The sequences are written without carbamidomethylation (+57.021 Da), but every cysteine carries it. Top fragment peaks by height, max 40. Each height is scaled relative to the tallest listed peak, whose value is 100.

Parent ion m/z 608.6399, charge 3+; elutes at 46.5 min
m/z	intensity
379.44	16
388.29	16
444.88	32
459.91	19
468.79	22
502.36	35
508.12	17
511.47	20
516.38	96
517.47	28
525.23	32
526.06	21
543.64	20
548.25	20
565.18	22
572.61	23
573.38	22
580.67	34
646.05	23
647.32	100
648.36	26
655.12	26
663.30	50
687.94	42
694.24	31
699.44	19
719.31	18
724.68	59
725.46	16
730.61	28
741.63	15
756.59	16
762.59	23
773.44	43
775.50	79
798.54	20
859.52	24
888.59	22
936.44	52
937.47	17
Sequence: DNSKNTLYLQMNNLR (highly likely)
Modified residues: none
Formula: C76H126N24O26S
Calculated mass: 1822.8996 Da
Error: -0.9 ppm
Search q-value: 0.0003
Organism: Homo sapiens
Residues the ladder does not order: D1-L7, N12-R15
Fragment assignments:
379.44	16	?
388.29	16	y6^2+
444.88	32	y7^2+
459.91	19	b8-H2O^2+
468.79	22	b8^2+
502.36	35	?
508.12	17	?
511.47	20	?
516.38	96	y4
517.47	28	y4 iso1
525.23	32	b9^2+
526.06	21	?
543.64	20	?
548.25	20	?
565.18	22	?
572.61	23	?
573.38	22	?
580.67	34	?
646.05	23	b11-H2O^2+
647.32	100	y5
648.36	26	y5 iso1
655.12	26	b11^2+
663.30	50	?
687.94	42	?
694.24	31	?
699.44	19	?
719.31	18	?
724.68	59	?
725.46	16	?
730.61	28	?
741.63	15	?
756.59	16	?
762.59	23	?
773.44	43	b7
775.50	79	y6
798.54	20	?
859.52	24	?
888.59	22	y7
936.44	52	b8
937.47	17	b8 iso1

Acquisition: The sample under study is from Homo sapiens. Recorded for this sample: material: serum; extract: affinity purification. Proteolytic enzyme: trypsin. Setup: LTQ Orbitrap Velos, CID. The fragment scans are low resolution (about ±0.5 m/z).